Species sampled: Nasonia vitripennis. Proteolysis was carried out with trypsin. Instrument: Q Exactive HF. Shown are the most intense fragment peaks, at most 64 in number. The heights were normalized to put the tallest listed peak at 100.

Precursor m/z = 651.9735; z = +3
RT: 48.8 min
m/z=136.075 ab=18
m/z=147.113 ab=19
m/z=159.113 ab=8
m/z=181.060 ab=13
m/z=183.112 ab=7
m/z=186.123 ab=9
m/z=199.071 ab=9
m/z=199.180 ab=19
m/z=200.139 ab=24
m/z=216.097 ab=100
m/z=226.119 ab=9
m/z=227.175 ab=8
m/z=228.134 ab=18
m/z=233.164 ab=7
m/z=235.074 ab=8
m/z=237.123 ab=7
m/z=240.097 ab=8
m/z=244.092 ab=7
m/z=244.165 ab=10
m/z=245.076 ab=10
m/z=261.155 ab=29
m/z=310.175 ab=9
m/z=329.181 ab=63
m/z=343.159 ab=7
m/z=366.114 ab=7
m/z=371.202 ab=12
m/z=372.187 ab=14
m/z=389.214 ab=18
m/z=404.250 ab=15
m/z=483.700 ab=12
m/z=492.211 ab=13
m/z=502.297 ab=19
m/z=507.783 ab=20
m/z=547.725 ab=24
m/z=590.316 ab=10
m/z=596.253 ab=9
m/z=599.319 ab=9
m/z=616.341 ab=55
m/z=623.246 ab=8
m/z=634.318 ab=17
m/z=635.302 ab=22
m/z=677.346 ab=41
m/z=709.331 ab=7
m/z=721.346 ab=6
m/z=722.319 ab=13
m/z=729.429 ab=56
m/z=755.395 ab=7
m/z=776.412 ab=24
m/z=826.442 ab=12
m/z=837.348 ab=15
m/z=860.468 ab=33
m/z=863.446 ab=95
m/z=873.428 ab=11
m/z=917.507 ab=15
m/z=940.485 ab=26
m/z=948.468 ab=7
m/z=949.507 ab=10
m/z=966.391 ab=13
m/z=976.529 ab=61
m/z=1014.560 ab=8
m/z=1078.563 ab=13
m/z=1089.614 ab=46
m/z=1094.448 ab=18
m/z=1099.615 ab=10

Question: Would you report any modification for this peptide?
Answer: Yes. Present: oxidation on M1.

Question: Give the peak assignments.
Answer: 147.113 [y1], 235.074 [b2], 261.155 [y2], 366.114 [b3], 371.202 [y3-H2O], 372.187 [y3-NH3], 389.214 [y3], 483.700 [b8²⁺], 502.297 [y4], 547.725 [b9²⁺], 599.319 [y5-NH3], 616.341 [y5], 623.246 [b5], 722.319 [b6], 729.429 [y6], 837.348 [b7], 860.468 [y7], 966.391 [b8], 1094.448 [b9]

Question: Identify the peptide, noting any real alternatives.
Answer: {"M(ox)SMKEVDEQMLNIQNK": "90%", "MSM(ox)KEVDEQMLNIQNK": "10%"}
Likely also present: LRQEIDANPPLAGAYTPK (3+, m/z 652.02): 244.165 [y2], 826.442 [b7], 917.507 [y9], 940.485 [b8], 1014.560 [y10]